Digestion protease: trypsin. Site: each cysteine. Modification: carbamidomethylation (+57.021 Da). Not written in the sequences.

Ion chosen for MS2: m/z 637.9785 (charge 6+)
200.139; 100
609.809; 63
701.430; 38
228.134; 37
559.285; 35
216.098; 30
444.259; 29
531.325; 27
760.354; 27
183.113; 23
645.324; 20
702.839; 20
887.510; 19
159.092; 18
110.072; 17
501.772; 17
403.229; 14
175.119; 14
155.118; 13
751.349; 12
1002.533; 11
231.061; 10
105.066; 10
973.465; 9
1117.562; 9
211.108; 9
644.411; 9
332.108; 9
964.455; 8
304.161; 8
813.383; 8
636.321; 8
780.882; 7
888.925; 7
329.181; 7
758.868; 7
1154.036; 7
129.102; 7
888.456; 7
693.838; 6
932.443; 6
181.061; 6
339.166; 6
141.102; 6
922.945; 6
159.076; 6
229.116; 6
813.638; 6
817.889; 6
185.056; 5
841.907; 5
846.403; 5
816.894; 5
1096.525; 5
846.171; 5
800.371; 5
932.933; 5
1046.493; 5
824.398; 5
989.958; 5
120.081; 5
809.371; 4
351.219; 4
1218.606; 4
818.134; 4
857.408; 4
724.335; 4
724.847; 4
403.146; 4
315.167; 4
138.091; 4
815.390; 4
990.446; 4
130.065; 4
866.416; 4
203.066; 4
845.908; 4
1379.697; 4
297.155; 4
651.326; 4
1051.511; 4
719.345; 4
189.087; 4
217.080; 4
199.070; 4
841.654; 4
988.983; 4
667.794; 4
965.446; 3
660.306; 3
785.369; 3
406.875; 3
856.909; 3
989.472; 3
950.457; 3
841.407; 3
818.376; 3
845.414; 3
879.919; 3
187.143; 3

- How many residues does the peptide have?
  33 residues in total.

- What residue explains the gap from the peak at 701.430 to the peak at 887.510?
  The observed gap, 186.080, agrees with the residue mass of tryptophan (W), 186.079.

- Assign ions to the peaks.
  y1+ 175.119
y2+ 304.161
y3+ 403.229
y4+ 531.325
y5+ 644.411
y6+ 701.430
y6++ 351.219
y7+ 887.510
y7++ 444.259
y8+ 1002.533
y8++ 501.772
y9+ 1117.562
y9++ 559.285
y10+ 1218.606
y10++ 609.809
y10+++ 406.875
y11++ 645.324
y12++ 702.839
y13++ 760.354
y14++ 816.894
y20+++ 785.369
b2+ 228.134
b3+ 315.167
y11-H2O++ 636.321
y12-H2O++ 693.838
y13-H2O++ 751.349
b2-NH3+ 211.108
b3-H2O+ 297.155
a2+ 200.139
internal SD-H2O 185.056
internal ST 189.087
internal TD-H2O 199.070
internal SD 203.066
internal SQ 216.098
internal TD 217.080
internal LD 229.116
internal DD 231.061
internal LSQ 329.181
internal TDD 332.108
internal DDAT 403.146
imm(H) 110.072
imm(W) 159.092

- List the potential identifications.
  {"NLSQILSDREEIAHHMQSTLDDATDDWGIKVER": "very strong"}

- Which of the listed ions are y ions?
  y1, y2, y3, y4, y5, y6, y7, y8, y9, y10, y11, y12, y13, y14 and y20.

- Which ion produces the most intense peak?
  m/z 200.139 is a2+: the first 2 residues (NL), charge 1+, minus CO.

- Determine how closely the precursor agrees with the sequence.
  m/z calculated: 637.9786. Resulting error: -0.1 ppm.